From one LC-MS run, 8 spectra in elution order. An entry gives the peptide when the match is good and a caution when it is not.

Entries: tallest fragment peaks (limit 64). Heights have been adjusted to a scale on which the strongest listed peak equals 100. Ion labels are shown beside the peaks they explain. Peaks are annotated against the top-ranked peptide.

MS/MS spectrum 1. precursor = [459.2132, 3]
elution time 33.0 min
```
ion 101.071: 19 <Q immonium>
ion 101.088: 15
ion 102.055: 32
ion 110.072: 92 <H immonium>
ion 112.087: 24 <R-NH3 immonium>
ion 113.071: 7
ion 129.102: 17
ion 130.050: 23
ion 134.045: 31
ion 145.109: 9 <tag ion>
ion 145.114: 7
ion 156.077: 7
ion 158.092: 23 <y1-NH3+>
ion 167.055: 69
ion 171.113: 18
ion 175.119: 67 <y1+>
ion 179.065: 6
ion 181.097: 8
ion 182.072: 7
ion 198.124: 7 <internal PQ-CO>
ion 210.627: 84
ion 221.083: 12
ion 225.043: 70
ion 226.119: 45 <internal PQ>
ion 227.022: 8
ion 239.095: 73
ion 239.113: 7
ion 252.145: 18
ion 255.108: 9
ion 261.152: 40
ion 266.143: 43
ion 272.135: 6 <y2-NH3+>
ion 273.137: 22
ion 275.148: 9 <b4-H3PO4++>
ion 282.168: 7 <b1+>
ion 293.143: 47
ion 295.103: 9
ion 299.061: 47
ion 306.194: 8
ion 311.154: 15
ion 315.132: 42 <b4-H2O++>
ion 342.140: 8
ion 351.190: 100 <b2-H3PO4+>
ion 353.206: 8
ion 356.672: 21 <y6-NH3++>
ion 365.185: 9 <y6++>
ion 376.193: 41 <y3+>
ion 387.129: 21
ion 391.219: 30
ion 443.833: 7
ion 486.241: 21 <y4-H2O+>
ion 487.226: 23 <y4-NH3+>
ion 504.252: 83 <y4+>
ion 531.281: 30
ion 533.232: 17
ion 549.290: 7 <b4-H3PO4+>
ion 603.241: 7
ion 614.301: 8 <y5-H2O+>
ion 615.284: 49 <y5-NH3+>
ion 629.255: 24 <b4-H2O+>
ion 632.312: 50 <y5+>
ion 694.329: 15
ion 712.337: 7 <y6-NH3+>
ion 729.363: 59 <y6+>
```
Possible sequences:
1) (+144.10)-HS(+79.97)PTPQQSNR	0.98

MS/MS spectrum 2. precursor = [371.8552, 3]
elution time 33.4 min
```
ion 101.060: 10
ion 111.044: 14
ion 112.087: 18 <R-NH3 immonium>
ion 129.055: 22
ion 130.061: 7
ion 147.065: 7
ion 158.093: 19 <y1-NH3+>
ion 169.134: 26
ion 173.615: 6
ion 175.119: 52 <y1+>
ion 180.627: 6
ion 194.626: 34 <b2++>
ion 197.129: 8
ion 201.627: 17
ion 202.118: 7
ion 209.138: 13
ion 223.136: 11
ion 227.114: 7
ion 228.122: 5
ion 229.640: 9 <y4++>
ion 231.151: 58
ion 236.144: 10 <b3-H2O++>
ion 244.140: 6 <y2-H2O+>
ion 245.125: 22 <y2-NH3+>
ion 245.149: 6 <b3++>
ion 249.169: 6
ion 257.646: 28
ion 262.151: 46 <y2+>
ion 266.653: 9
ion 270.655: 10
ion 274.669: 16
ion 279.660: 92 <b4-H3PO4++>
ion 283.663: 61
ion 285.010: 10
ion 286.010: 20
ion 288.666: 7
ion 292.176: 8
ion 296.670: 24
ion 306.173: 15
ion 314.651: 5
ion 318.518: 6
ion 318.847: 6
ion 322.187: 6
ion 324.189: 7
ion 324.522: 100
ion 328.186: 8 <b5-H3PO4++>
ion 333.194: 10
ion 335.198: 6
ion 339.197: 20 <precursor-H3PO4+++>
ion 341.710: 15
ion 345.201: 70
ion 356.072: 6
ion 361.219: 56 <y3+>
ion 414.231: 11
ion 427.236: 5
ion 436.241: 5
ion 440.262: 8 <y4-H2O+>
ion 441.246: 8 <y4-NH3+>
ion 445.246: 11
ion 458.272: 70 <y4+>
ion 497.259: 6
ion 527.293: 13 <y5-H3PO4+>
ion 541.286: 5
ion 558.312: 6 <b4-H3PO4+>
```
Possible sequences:
1) (+144.10)-SRTS(+79.97)PVSR	0.95

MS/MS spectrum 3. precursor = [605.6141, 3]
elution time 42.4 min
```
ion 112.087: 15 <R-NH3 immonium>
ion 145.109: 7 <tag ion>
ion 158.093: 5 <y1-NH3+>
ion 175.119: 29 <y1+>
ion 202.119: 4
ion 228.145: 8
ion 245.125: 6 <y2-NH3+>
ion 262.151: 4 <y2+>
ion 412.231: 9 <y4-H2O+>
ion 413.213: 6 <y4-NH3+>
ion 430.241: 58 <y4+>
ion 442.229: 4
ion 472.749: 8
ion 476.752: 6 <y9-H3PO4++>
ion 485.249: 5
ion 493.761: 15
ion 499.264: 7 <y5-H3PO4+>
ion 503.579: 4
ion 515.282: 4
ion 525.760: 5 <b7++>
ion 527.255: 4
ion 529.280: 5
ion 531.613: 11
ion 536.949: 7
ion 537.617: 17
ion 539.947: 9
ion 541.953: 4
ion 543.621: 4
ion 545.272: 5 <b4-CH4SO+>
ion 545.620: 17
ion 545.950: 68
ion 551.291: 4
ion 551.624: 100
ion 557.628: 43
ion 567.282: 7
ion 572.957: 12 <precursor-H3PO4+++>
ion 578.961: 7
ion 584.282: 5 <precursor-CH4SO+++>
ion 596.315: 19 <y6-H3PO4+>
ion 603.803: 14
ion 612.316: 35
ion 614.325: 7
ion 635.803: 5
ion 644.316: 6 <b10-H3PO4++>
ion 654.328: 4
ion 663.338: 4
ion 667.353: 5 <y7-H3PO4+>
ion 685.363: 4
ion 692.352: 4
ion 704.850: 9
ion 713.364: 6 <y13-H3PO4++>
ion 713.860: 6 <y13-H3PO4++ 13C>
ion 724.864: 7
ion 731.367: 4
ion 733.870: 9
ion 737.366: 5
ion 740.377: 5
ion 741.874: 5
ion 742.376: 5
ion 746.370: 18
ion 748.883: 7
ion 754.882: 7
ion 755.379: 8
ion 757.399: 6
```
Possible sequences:
1) (+144.10)-M(+15.99)TSERERAPS(+79.97)PASR	0.95

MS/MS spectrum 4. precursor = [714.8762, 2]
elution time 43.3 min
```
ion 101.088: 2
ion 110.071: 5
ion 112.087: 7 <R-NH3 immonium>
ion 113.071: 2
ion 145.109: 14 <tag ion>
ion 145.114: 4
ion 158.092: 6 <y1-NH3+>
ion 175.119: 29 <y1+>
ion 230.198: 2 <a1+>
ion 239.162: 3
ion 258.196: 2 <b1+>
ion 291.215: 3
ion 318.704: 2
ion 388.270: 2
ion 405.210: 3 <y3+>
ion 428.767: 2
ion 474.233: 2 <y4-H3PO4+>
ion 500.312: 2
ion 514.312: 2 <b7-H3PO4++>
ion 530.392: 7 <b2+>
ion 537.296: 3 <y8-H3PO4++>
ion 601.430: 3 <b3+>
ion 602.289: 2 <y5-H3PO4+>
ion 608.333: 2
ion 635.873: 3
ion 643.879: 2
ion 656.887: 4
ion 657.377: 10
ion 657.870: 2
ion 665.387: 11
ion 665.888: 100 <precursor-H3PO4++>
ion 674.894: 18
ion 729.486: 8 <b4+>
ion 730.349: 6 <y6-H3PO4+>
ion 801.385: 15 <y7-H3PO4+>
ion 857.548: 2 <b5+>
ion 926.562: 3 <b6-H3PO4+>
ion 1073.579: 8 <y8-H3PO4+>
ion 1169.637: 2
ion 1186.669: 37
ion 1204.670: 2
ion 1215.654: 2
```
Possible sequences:
1) (+144.10)-LK(+144.10)AQQS(+79.97)TER	0.98

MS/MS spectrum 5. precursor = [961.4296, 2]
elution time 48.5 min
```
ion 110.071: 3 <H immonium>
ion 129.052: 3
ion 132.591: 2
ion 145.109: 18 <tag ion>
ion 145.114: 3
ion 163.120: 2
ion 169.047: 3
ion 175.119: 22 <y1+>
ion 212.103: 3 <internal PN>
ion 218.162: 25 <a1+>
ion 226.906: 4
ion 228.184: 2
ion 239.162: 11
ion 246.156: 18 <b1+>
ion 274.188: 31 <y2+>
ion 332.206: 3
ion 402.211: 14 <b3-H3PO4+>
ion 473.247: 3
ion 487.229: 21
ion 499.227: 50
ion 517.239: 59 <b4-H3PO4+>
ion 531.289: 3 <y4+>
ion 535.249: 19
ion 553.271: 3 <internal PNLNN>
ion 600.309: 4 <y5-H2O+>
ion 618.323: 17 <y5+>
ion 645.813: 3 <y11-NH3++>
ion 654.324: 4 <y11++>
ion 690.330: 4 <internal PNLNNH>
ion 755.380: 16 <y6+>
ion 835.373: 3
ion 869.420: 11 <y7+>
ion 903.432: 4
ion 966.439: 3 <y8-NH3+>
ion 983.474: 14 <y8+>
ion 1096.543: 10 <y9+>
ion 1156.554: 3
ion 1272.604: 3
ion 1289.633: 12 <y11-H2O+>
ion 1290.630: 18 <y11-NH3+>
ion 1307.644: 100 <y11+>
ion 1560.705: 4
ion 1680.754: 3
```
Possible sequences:
1) (+144.10)-TSS(+79.97)DPNLNNHSQEVR	0.80
2) (+144.10)-TS(+79.97)SDPNLNNHSQEVR	0.15

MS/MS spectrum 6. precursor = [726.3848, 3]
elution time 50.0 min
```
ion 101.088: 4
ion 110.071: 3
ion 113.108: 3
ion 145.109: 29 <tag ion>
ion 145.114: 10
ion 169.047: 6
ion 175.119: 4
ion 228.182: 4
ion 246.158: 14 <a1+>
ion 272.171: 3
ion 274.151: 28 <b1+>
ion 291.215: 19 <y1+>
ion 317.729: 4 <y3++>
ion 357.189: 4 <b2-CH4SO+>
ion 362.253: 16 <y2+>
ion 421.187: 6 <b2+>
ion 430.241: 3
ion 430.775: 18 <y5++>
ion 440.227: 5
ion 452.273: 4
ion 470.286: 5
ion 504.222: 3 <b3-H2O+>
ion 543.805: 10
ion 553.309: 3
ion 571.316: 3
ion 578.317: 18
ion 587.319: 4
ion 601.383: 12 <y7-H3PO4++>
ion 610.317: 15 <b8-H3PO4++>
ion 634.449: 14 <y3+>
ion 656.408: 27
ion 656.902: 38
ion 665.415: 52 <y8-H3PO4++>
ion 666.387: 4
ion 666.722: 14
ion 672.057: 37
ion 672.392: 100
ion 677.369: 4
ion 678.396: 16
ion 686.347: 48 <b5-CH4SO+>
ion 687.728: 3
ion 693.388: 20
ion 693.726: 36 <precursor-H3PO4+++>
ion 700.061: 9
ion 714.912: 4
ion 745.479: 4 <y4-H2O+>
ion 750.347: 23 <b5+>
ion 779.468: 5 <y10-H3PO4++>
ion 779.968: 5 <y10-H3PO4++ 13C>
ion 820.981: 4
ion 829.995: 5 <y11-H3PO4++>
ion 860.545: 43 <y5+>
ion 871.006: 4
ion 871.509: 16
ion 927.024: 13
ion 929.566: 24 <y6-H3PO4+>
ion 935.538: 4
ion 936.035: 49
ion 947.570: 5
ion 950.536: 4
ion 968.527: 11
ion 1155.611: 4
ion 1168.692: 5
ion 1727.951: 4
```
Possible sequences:
1) (+144.10)-EM(+15.99)TLDQK(+144.10)S(+79.97)PEK(+144.10)AK(+144.10)	0.99

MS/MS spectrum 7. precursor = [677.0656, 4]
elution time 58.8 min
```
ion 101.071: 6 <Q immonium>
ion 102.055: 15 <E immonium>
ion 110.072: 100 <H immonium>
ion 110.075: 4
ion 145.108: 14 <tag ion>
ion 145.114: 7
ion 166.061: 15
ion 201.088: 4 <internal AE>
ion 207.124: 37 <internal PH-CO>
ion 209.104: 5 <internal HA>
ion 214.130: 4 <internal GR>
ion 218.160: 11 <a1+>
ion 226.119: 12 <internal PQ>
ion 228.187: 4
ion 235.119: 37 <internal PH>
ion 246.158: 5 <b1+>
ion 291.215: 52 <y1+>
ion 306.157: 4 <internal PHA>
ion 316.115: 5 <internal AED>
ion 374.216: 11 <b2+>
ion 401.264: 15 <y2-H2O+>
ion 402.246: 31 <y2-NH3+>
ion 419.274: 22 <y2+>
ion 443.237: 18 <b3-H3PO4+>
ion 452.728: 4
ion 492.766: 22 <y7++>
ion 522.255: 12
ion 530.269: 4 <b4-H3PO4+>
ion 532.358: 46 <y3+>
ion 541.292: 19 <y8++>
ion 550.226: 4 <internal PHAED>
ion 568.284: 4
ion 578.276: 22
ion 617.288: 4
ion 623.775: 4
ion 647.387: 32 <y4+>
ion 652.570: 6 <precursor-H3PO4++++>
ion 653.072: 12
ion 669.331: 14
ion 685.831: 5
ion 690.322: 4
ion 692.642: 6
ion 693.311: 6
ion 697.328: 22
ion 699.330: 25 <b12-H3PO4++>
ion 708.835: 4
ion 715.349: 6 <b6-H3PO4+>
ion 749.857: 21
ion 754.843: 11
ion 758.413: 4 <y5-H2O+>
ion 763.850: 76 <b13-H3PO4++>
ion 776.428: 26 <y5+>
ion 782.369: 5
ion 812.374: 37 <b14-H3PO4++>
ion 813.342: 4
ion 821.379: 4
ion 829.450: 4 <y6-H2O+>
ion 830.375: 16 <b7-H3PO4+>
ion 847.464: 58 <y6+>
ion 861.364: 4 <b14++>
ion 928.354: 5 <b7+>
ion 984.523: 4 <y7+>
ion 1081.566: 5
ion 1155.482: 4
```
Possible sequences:
1) (+144.10)-TQS(+79.97)SGQDGRPQEEPHAEDLQK(+144.10)	0.80
2) (+144.10)-TQSS(+79.97)GQDGRPQEEPHAEDLQK(+144.10)	0.15

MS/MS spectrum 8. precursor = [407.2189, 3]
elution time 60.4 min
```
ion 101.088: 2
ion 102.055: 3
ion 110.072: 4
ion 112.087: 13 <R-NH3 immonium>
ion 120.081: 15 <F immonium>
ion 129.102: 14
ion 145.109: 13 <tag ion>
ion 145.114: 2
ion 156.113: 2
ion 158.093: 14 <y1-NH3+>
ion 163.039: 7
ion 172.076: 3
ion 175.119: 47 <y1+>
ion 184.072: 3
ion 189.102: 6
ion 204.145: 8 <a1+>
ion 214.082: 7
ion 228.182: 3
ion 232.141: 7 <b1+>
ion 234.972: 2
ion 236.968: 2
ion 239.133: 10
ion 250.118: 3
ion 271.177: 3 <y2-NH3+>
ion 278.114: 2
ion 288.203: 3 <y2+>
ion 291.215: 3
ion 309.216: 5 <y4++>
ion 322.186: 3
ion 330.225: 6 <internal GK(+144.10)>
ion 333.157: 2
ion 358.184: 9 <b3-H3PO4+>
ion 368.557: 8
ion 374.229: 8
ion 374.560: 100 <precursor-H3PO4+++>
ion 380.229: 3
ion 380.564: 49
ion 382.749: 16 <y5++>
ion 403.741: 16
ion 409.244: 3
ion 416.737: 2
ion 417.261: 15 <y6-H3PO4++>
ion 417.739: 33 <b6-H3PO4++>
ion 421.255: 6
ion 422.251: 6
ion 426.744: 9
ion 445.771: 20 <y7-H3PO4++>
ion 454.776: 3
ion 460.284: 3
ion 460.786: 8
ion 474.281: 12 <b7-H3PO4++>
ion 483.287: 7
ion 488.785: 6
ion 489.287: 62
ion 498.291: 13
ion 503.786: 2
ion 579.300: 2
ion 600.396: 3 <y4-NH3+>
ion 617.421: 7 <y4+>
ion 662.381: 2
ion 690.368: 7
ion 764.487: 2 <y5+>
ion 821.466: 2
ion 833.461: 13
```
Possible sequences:
1) (+144.10)-SGS(+79.97)FGK(+144.10)LR	0.98

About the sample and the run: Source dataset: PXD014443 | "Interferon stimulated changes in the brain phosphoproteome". The analysed material came from Mus musculus. The sample: material: primary astrocytes; extract: singly phosphorylated peptides; fraction: 2. The proteins were cleaved with trypsin. Acquired on Q Exactive.